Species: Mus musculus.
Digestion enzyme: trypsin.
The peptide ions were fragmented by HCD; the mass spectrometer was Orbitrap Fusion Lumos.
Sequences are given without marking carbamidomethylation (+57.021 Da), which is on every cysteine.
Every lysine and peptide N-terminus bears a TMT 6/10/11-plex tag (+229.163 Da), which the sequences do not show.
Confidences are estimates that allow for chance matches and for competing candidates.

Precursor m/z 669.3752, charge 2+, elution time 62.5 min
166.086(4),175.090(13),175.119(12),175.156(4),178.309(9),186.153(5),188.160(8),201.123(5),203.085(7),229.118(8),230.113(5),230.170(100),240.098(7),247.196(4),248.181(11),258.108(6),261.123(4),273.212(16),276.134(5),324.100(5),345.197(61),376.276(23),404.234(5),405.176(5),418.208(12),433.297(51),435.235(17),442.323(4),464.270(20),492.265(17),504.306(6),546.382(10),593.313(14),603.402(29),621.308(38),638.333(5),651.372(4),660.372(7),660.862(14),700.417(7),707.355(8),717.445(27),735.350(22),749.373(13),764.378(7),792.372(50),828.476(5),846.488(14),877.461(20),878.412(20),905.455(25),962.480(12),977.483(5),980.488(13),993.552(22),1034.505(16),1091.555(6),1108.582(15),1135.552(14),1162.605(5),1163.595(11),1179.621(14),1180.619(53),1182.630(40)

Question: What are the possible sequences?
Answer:
1. DFENGIGK (confident)

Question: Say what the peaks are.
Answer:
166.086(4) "unassigned",175.090(13) "unassigned",175.119(12) "unassigned",175.156(4) "unassigned",178.309(9) "unassigned",186.153(5) "unassigned",188.160(8) "unassigned",201.123(5) "unassigned",203.085(7) "unassigned",229.118(8) "unassigned",230.113(5) "unassigned",230.170(100) "cleaved tag",240.098(7) "unassigned",247.196(4) "unassigned",248.181(11) "unassigned",258.108(6) "unassigned",261.123(4) "unassigned",273.212(16) "unassigned",276.134(5) "unassigned",324.100(5) "unassigned",345.197(61) "b1",376.276(23) "y1",404.234(5) "unassigned",405.176(5) "unassigned",418.208(12) "unassigned",433.297(51) "y2",435.235(17) "unassigned",442.323(4) "unassigned",464.270(20) "a2",492.265(17) "b2",504.306(6) "unassigned",546.382(10) "y3",593.313(14) "a3",603.402(29) "y4",621.308(38) "b3",638.333(5) "unassigned",651.372(4) "unassigned",660.372(7) "precursor-H2O²⁺",660.862(14) "precursor-NH3²⁺",700.417(7) "y5-NH3",707.355(8) "a4",717.445(27) "y5",735.350(22) "b4",749.373(13) "unassigned",764.378(7) "a5",792.372(50) "b5",828.476(5) "y6-H2O",846.488(14) "y6",877.461(20) "a6",878.412(20) "unassigned",905.455(25) "b6",962.480(12) "b7",977.483(5) "unassigned",980.488(13) "unassigned",993.552(22) "y7",1034.505(16) "unassigned",1091.555(6) "unassigned",1108.582(15) "unassigned",1135.552(14) "unassigned",1162.605(5) "unassigned",1163.595(11) "unassigned",1179.621(14) "unassigned",1180.619(53) "unassigned",1182.630(40) "unassigned"

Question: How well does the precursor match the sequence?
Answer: Since the calculated m/z is 669.3769, the error works out to -2.5 ppm.